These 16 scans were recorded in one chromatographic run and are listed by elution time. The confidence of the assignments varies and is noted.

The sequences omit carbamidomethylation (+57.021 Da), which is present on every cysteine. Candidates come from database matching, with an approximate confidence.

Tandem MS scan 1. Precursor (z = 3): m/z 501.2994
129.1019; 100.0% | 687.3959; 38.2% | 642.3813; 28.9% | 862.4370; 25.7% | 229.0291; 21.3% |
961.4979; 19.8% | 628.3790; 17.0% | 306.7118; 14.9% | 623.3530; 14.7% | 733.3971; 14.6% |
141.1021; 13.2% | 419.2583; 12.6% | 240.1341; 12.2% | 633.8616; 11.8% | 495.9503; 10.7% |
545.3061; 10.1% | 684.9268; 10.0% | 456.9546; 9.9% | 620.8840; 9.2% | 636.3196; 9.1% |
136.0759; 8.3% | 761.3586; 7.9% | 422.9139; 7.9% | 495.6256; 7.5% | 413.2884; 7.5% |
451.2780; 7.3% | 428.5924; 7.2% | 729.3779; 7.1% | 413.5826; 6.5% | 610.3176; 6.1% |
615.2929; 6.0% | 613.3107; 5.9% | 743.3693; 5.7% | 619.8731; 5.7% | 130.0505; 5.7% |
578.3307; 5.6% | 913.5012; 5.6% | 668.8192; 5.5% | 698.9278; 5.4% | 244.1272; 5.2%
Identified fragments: y6 = 733.3971, y7 = 862.4370, y8 = 961.4979, y9^2+ = 545.3061, y11^2+ = 623.3530, y12^2+ = 687.3959, b2^2+ = 129.1019, b4 = 413.2884, b11^2+ = 642.3813, b12^2+ = 698.9278, b11-NH3^2+ = 633.8616, parent-NH3^3+ = 495.6256
Possible sequences:
1. KKGVKVENRPFLS: very high
Modifications: none
Calculated mass: 1500.8776 Da
Precursor error: -0.8 ppm
Backbone bonds with an ion: 8 of 12
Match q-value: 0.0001

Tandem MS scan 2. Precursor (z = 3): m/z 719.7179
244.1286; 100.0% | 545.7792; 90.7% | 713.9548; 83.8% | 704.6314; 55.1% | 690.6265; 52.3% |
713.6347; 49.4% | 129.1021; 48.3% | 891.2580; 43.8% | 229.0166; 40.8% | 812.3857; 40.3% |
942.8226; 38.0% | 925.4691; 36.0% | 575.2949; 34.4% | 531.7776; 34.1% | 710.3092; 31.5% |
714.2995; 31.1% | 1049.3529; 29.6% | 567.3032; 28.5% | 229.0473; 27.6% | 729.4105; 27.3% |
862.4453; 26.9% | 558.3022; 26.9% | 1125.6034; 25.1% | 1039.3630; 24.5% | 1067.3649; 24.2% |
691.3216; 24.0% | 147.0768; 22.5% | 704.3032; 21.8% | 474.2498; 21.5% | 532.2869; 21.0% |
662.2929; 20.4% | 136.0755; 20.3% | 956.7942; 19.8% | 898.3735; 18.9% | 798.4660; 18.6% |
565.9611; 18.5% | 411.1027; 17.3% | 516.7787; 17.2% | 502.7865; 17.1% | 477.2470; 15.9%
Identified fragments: y4 = 474.2498, y7 = 812.3857, y8 = 925.4691, y10 = 1125.6034, b8 = 798.4660, b10^2+ = 516.7787, b11^2+ = 567.3032, y1-H2O = 129.1021, b11-H2O^2+ = 558.3022, Y immonium = 136.0755
Possible sequences:
1. KLARASGNYATVISHNPETK: high
Modifications: none
Calculated mass: 2156.1338 Da
Precursor error: -0.9 ppm
Backbone bonds with an ion: 6 of 19
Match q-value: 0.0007

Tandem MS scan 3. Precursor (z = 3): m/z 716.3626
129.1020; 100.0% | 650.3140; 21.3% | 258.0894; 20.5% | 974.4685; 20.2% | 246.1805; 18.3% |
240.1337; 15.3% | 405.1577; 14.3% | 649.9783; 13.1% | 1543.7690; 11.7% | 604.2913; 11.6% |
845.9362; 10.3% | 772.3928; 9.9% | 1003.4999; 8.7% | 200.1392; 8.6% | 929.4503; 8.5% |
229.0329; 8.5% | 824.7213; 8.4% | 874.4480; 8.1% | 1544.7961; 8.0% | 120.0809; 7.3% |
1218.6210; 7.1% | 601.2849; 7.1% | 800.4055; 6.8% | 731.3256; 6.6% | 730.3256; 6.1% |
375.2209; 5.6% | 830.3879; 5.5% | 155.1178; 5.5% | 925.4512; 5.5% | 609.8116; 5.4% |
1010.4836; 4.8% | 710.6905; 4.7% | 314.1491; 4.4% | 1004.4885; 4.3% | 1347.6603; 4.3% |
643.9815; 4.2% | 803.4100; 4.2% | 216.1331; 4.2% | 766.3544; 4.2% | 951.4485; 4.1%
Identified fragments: y2 = 246.1805, y3 = 375.2209, y7 = 874.4480, y8 = 1003.4999, y10 = 1218.6210, y10^2+ = 609.8116, y11 = 1347.6603, y13 = 1543.7690, y13^2+ = 772.3928, y14^2+ = 845.9362, y16^2+ = 974.4685, y16^3+ = 649.9783, b2 = 200.1392, b5 = 604.2913, b7 = 800.4055, b8 = 929.4503, b13^2+ = 766.3544, b14^2+ = 830.3879, b16^2+ = 951.4485, parent-NH3^3+ = 710.6905, internal PCF = 405.1577, internal PCFPVE = 730.3256, F immonium = 120.0809, y16^3+ isotope = 650.3140
Possible sequences:
1. KAPCFPVESKEEEQIEKV: very high
Modifications: only the fixed ones
Calculated mass: 2146.0616 Da
Precursor error: +2.0 ppm
Backbone bonds with an ion: 11 of 17
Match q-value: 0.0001

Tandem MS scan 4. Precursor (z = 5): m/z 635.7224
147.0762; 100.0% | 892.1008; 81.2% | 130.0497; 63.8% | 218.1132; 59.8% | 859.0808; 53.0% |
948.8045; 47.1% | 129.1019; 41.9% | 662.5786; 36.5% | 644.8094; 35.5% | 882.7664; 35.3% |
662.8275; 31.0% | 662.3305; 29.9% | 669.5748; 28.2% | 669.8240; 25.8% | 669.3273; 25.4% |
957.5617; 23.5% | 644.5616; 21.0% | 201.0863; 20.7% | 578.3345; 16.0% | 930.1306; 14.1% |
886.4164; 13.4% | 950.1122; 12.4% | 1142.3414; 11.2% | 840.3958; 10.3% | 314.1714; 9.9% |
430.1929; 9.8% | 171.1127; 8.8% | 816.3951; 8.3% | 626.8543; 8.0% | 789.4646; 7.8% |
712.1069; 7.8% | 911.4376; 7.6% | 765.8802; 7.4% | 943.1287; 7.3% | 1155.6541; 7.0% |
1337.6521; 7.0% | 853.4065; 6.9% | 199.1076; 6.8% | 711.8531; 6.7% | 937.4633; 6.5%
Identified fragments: y1 = 147.0762, y2 = 218.1132, b4 = 430.1929, b15^2+ = 765.8802, b16^2+ = 816.3951, b19^2+ = 937.4633, b26^3+ = 859.0808, b27^2+ = 1337.6521, b27^3+ = 892.1008, b29^3+ = 948.8045, y1-NH3 = 130.0497, y2-NH3 = 201.0863, y3-NH3 = 314.1714, internal LG = 171.1127
Possible sequences:
1. KADDLGKGGNEESTKTGNAGSRLACGVIGIAQ: high
Modifications: only the fixed ones
Calculated mass: 3173.5735 Da
Precursor error: +0.7 ppm
Backbone bonds with an ion: 9 of 31
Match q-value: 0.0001

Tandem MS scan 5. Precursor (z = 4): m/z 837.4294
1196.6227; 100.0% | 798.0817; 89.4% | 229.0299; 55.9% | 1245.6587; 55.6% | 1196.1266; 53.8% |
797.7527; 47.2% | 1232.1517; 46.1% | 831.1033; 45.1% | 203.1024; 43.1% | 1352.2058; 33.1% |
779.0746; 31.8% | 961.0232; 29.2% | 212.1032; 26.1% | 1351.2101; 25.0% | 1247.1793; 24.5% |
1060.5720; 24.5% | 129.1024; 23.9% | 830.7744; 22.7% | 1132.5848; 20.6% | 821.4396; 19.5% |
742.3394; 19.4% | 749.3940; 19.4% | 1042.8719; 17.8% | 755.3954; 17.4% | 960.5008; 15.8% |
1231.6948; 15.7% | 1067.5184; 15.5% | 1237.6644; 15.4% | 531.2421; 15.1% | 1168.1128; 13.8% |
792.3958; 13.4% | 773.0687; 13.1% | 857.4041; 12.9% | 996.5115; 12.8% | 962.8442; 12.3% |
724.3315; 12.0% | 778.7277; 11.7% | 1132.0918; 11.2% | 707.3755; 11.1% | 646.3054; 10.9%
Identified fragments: y2 = 203.1024, y7 = 646.3054, y9 = 857.4041, b2^2+ = 129.1024, b20^2+ = 1132.0918, b22^2+ = 1196.1266, b22^3+ = 797.7527, b23^2+ = 1245.6587, b23^3+ = 830.7744, b25^2+ = 1351.2101, y6-H2O = 531.2421, y8-H2O = 742.3394, b22^3+ isotope = 798.0817, b23^3+ isotope = 831.1033, b20^2+ isotope = 1132.5848, b22^2+ isotope = 1196.6227
Possible sequences:
1. KKELEDLVRREHASIDAQSGAGVPNPSTSASP: low

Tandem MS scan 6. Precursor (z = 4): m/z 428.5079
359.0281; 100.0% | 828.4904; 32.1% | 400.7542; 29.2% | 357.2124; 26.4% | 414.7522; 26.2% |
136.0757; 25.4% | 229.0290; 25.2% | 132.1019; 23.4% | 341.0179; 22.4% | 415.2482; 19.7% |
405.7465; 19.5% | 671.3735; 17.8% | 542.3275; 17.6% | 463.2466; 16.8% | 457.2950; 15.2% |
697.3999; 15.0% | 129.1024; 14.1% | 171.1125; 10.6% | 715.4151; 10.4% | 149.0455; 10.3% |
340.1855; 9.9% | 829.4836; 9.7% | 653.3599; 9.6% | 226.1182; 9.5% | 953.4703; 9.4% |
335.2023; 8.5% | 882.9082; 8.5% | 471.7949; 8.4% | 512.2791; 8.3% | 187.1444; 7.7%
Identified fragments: y1 = 132.1019, y3 = 357.2124, y5 = 542.3275, y6 = 671.3735, b6 = 715.4151, b7 = 828.4904, b7^2+ = 414.7522, y3-NH3 = 340.1855, y6-H2O = 653.3599, b6-H2O = 697.3999, b7-H2O^2+ = 405.7465
Possible sequences:
1. KRESLTLIVEGKPQI: high
Modifications: none
Calculated mass: 1710.0040 Da
Precursor error: -0.9 ppm
Backbone bonds with an ion: 6 of 14
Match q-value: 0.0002

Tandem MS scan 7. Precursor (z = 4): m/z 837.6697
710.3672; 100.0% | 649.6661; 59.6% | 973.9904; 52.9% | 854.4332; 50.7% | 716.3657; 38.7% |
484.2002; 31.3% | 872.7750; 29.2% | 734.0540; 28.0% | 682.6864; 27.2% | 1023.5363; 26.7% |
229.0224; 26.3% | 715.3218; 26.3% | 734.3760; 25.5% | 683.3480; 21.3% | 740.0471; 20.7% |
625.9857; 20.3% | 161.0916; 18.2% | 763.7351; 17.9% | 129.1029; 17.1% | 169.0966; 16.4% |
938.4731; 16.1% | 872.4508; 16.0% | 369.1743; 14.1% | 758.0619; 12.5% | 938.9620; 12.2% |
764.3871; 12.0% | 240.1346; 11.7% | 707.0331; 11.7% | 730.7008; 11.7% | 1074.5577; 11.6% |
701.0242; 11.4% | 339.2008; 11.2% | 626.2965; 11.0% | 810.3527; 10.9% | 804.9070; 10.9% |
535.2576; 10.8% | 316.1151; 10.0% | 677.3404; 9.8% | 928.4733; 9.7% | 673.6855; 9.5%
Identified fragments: y2 = 161.0916, y8 = 715.3218, b7 = 683.3480, b10^2+ = 535.2576, b15^2+ = 804.9070, b16^2+ = 854.4332, b18^2+ = 938.4731, b18^3+ = 625.9857, b19^2+ = 973.9904, b19^3+ = 649.6661, b20^2+ = 1023.5363, b20^3+ = 682.6864, b21^3+ = 716.3657, b22^3+ = 740.0471, b23^3+ = 763.7351, internal AP = 169.0966, internal APA = 240.1346, internal AED = 316.1151, internal VPAA = 339.2008, internal PAAE = 369.1743, internal PAAED = 484.2002
Possible sequences:
1. KAEDAPAKEEPKQADVPAAVTAAAATTPAAEDAAA: high
Modifications: none
Calculated mass: 3346.6529 Da
Precursor error: -0.9 ppm
Backbone bonds with an ion: 12 of 34
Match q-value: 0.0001

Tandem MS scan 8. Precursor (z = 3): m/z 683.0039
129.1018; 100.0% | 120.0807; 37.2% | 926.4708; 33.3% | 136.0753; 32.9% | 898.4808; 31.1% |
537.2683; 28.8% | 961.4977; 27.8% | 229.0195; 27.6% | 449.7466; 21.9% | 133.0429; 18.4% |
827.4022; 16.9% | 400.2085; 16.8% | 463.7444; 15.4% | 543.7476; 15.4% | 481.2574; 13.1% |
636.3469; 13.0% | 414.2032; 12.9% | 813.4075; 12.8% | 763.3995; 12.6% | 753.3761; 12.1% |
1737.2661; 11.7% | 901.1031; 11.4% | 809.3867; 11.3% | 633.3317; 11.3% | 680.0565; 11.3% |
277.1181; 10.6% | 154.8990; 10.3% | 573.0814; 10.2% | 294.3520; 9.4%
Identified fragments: y4 = 537.2683, y5 = 636.3469, y8 = 961.4977, y8^2+ = 481.2574, b6 = 827.4022, b6^2+ = 414.2032, b7 = 926.4708, b7^2+ = 463.7444, b8^2+ = 543.7476, b6-H2O = 809.3867, a7 = 898.4808, internal EF = 277.1181, F immonium = 120.0807, C(cam) immonium = 133.0429, Y immonium = 136.0753
Possible sequences:
1. KERYSYVCPDLVKEFN: high
Modifications: only the fixed ones
Calculated mass: 2045.9881 Da
Precursor error: +0.9 ppm
Backbone bonds with an ion: 5 of 15
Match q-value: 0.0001

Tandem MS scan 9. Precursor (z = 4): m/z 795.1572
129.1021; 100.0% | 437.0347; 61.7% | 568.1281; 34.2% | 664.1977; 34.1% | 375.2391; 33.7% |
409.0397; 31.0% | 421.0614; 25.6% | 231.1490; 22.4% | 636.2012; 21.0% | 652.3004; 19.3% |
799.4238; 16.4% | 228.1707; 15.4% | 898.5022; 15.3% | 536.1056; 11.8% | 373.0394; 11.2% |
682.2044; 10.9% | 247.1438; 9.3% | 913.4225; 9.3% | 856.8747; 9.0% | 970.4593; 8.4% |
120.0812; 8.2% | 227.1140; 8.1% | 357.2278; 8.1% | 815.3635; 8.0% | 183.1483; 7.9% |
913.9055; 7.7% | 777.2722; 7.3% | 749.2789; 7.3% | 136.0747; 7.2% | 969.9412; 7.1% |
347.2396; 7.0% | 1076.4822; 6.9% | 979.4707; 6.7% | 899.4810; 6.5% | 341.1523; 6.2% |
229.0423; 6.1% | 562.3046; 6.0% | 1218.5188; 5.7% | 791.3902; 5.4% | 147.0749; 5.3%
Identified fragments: y2 = 227.1140, y3 = 341.1523, y6 = 652.3004, y7 = 815.3635, y11 = 1218.5188, y15^2+ = 856.8747, y16^2+ = 913.4225, y17^2+ = 969.9412, y27^3+ = 979.4707, b8 = 799.4238, b9 = 898.5022, b11-NH3^2+ = 562.3046, Y immonium = 136.0747
Possible sequences:
1. KLGVTANDVKNVIIWGNHSSTQYPDVNHA: high
Modifications: none
Calculated mass: 3176.6003 Da
Precursor error: -0.2 ppm
Backbone bonds with an ion: 11 of 28
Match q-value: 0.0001

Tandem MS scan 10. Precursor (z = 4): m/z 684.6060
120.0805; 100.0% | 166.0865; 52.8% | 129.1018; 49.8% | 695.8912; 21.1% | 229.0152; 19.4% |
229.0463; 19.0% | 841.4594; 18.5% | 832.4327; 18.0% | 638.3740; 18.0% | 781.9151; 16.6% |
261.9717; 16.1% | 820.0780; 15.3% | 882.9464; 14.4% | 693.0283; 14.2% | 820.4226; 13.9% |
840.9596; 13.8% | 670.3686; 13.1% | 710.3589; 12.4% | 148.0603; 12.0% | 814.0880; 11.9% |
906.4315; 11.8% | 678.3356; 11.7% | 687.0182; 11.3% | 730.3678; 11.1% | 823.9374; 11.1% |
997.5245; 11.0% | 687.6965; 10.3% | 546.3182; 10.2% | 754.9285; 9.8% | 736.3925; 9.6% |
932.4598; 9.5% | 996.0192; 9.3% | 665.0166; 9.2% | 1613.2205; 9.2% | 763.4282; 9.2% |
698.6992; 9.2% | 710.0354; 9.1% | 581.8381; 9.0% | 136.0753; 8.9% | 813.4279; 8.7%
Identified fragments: y1 = 166.0865, b10^2+ = 546.3182, b11^2+ = 581.8381, b12^2+ = 638.3740, b13^2+ = 695.8912, b15^2+ = 781.9151, b16^2+ = 832.4327, b19^3+ = 665.0166, b20^3+ = 698.6992, F immonium = 120.0805
Possible sequences:
1. KLGHASDRIIALDGDTKNSTFSEIF: high
Modifications: none
Calculated mass: 2734.3926 Da
Precursor error: +0.8 ppm
Backbone bonds with an ion: 9 of 24
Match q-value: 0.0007

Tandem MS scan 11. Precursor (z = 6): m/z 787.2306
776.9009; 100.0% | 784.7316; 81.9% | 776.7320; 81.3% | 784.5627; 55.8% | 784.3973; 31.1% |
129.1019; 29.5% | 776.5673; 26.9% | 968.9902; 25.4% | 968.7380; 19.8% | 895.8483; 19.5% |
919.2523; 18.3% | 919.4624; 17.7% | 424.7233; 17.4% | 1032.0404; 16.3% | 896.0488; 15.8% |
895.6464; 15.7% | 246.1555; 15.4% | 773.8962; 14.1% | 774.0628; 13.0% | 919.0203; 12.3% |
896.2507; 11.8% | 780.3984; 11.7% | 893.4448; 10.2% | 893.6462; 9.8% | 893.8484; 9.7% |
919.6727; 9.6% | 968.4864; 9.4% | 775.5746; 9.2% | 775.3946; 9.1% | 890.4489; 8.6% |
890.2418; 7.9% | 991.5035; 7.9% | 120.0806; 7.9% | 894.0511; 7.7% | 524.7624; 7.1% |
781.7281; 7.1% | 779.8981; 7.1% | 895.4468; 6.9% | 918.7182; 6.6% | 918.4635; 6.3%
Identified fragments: y2 = 246.1555, y7^2+ = 424.7233, y9^2+ = 524.7624, b2-H2O^2+ = 120.0806, b17-NH3^2+ = 968.4864, parent-CH4SO^6+ = 776.5673, parent-NH3^6+ = 784.3973, parent-CH4SO^6+ isotope = 776.7320, parent-CH4SO^6+ 2nd isotope = 776.9009, parent-NH3^6+ isotope = 784.5627, parent-NH3^6+ 2nd isotope = 784.7316
Possible sequences:
1. KQALQGEREGLEETLRNLQARYEEEVLSREDAEGRLM(+15.99)EAR: low

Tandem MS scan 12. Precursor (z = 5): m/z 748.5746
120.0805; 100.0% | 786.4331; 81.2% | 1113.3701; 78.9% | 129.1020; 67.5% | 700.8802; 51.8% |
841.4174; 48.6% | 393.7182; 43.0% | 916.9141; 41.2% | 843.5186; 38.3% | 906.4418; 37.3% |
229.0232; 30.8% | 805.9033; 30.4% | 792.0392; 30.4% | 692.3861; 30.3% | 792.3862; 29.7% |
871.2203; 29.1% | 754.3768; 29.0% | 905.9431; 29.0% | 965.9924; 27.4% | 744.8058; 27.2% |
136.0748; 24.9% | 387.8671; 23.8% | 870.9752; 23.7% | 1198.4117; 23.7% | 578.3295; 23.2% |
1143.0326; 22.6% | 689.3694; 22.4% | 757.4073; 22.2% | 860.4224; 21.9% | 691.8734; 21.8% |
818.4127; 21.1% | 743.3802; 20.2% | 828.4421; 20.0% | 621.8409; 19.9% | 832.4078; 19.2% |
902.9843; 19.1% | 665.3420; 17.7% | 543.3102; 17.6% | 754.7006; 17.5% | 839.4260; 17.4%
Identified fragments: y7 = 689.3694, y8 = 786.4331, y8^2+ = 393.7182, y1-H2O = 129.1020, F immonium = 120.0805
Possible sequences:
1. KAAM(+15.99)RETWLSENQRLVSQDNFGFDLPAVEAATK: low

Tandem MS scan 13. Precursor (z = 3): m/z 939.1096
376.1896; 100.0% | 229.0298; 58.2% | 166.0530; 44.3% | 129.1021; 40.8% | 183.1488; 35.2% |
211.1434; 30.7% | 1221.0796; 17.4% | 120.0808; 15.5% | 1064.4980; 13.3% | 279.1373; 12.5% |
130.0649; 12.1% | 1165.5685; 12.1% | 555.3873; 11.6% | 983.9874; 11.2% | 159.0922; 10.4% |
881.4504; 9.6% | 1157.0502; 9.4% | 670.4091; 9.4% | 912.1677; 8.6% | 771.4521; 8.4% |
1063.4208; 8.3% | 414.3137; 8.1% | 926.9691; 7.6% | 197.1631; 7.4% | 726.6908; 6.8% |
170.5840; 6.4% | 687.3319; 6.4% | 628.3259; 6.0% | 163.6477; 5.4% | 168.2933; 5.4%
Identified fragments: y1 = 166.0530, y2 = 279.1373, y3 = 376.1896, b5 = 555.3873, b6 = 670.4091, b7 = 771.4521, F immonium = 120.0808, W immonium = 159.0922
Possible sequences:
1. KLTVIDTPGFGDHINNENCWQPIM(+15.99): high
Modifications: oxidation on M24
Calculated mass: 2814.3105 Da
Precursor error: -1.3 ppm
Backbone bonds with an ion: 6 of 23
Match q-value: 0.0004

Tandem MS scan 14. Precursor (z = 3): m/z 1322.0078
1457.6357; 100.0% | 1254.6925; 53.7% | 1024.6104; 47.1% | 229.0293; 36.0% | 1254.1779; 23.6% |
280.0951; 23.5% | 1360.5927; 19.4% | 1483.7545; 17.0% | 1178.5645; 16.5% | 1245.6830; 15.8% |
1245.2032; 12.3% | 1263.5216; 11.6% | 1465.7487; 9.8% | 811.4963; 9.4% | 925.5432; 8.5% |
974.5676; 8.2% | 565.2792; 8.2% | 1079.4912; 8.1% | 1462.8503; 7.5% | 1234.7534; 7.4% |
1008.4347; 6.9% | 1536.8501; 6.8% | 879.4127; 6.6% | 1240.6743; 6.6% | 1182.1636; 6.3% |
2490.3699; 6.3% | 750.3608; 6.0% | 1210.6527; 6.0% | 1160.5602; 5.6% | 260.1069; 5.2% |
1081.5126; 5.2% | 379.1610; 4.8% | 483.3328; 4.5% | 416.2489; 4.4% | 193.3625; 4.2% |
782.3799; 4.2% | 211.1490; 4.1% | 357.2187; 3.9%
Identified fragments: y2 = 280.0951, y3 = 379.1610, y11 = 1263.5216, y12 = 1360.5927, y13 = 1457.6357, b4 = 483.3328, b7 = 811.4963, b8 = 925.5432, b9 = 1024.6104, b11 = 1234.7534, b13 = 1462.8503, b22^2+ = 1182.1636, b23^2+ = 1210.6527, b24^2+ = 1254.1779, y22-H2O^2+ = 1178.5645, b24-NH3 = 2490.3699, b24-H2O^2+ = 1245.2032, b24-NH3^2+ = 1245.6830, internal VC = 260.1069, internal PPPCL = 565.2792
Possible sequences:
1. KQLLQTVNVPIIDGAKEVSSLEGSPPPCLGQEEAVCT: high
Modifications: only the fixed ones
Calculated mass: 3962.9969 Da
Precursor error: +1.2 ppm
Backbone bonds with an ion: 13 of 36
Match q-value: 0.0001

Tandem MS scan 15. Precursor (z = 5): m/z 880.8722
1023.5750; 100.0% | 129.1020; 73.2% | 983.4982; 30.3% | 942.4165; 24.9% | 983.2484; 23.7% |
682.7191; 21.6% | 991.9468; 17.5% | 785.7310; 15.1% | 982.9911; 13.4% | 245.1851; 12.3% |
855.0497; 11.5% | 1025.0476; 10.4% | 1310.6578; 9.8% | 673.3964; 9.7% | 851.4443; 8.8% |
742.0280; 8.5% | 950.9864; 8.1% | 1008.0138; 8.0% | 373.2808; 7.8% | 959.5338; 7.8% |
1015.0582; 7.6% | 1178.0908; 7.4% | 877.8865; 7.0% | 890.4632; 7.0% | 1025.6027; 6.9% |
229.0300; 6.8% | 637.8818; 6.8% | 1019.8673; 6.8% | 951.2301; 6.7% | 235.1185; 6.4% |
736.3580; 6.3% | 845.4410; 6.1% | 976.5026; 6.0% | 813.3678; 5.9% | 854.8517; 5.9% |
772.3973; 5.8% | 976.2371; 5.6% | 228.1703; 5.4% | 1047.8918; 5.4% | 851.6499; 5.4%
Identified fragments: y2 = 245.1851, y3 = 373.2808, y19^2+ = 1178.0908, y19^3+ = 785.7310, b2^2+ = 129.1020, b11^2+ = 637.8818, b12^2+ = 673.3964, b19^2+ = 1023.5750, b19^3+ = 682.7191, b27^3+ = 1019.8673, b19-NH3^2+ = 1015.0582, internal VK = 228.1703, internal PH = 235.1185
Possible sequences:
1. KKLNQALLDLHALGSARTDPHLCDFLETHFLDEEVKLI: low

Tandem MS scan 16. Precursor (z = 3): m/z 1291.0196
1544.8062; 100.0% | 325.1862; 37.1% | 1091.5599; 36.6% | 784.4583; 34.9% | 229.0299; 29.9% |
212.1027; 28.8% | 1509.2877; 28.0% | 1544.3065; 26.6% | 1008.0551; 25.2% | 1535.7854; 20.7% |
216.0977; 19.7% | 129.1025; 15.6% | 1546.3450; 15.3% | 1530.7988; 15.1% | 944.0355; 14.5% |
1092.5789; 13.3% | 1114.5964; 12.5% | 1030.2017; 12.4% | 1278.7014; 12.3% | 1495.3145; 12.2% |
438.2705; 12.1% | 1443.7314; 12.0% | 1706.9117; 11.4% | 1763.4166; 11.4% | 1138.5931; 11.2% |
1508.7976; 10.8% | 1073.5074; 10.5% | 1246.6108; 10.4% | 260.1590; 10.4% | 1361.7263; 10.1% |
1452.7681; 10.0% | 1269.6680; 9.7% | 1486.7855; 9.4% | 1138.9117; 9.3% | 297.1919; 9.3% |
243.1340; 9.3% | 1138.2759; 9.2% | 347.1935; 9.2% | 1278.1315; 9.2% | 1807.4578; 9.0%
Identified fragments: y2 = 260.1590, y3 = 347.1935, y7 = 784.4583, y14 = 1486.7855, b9 = 1091.5599, b18^2+ = 1008.0551, b28^2+ = 1508.7976, b29^2+ = 1544.3065, y2-NH3 = 243.1340, b24-NH3^2+ = 1269.6680, b27-NH3^2+ = 1443.7314, b29-NH3^2+ = 1535.7854, internal GTG = 216.0977, internal PNI = 325.1862, internal PNII = 438.2705, b28^2+ isotope = 1509.2877
Possible sequences:
1. KRFSMVVQDGIVKALNVEPDGTGLTCSLAPNIISQL: low

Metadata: The sample material stems from Homo sapiens. Sample conditions: material: frontal cortex; clinical group: Alzheimer's disease. Peptides were produced with Lys-N as the protease. How were the spectra acquired? On Orbitrap Eclipse, using HCD.